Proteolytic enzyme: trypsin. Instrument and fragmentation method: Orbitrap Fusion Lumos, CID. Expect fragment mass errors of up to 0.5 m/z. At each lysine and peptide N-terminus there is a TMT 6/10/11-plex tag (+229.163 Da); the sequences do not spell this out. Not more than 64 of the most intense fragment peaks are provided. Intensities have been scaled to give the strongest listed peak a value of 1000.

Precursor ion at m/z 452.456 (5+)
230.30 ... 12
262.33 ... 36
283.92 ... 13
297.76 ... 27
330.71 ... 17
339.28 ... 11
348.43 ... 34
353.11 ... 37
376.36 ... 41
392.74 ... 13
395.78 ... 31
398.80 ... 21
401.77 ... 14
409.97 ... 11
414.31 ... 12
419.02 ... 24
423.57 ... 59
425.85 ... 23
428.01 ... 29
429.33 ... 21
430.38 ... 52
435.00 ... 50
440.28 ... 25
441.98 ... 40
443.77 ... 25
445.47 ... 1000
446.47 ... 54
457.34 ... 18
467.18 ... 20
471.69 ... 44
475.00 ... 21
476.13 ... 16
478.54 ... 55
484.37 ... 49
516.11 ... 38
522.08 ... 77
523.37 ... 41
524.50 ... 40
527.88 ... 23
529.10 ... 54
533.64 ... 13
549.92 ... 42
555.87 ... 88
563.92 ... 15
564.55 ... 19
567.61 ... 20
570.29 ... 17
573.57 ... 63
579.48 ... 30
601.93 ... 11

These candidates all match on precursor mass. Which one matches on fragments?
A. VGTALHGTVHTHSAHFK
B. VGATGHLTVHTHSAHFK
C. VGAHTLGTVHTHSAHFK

Choose C, VGAHTLGTVHTHSAHFK.

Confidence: very high, 98%
Fragment matches: 376.36 is y1, 523.37 is y2, 555.87 is y13^3+